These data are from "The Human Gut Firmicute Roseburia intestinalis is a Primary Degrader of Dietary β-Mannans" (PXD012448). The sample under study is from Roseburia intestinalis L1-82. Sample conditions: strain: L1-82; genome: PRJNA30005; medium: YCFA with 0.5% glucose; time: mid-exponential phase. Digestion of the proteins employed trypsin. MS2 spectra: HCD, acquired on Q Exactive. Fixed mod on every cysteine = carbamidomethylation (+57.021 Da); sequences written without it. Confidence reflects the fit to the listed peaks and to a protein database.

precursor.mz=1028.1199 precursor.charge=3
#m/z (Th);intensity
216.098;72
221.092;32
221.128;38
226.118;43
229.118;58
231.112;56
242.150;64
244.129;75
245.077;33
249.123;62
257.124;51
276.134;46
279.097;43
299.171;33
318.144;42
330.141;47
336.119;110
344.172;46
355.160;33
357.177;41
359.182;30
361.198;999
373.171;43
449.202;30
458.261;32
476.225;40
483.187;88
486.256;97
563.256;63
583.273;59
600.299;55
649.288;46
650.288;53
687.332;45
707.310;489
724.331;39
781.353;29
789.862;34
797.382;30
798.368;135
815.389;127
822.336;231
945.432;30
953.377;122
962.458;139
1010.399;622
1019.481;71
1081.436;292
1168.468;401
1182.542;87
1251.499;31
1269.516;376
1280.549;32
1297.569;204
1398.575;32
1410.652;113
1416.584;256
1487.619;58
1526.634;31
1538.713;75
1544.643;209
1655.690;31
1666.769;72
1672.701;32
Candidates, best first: {"KDEINSQFGYDLQGAFTSAGMDGSSDWR": "99%"}
Modified residues: none
Chemical formula: C132H192N36O48S
Monoisotopic mass: 3081.3410 Da
Error: -1.0 ppm
Share of listed intensity explained: 98%
Backbone bonds with an ion: 25 of 27
Precursor neutral mass: 3081.338 Da
Stretches of unproven order: K1-D2, W27-R28
Identified fragments: 361.198: y2; 1010.399: y9; 707.310: y6; 1168.468: y11; 1269.516: y12; 1081.436: y10; 1416.584: y13; 822.336: y7; 1544.643: y15; 1297.569: b11; 962.458: b8; 798.368: b14(2+); 815.389: b7; 953.377: y8; 1410.652: b12; 336.119: internal-GYD; 486.256: b4; 483.187: internal-FGYD; 1182.542: b10; 244.129: b2; 1538.713: b13; 1666.769: b15; 216.098: internal-SQ; 1019.481: b9; 242.150: internal-LQ; 563.256: y4; 249.123: internal-FT; 583.273: b5-NH3; 1487.619: y14; 229.118: internal-DL; 231.112: internal-FT-H2O; 600.299: b5; 650.288: y5; 257.124: internal-QGA; 330.141: internal-NSQ; 649.288: b11(2+); 276.134: internal-QF; 344.172: b6(2+); 687.332: b6; 373.171: b3; 279.097: internal-YD; 226.118: b2-H2O; 357.177: internal-EIN; 476.225: y3; 221.128: internal-FT-CO; 789.862: b14-NH3(2+); 355.160: b3-H2O; 299.171: internal-LQG; 245.077: internal-DE; 1398.575: y13-H2O; 221.092: internal-GY; 1672.701: y16; 458.261: a4; 1280.549: b11-NH3; 1251.499: y12-H2O; 1526.634: y15-H2O; 449.202: internal-GYDL; 945.432: b8-NH3; 797.382: b7-H2O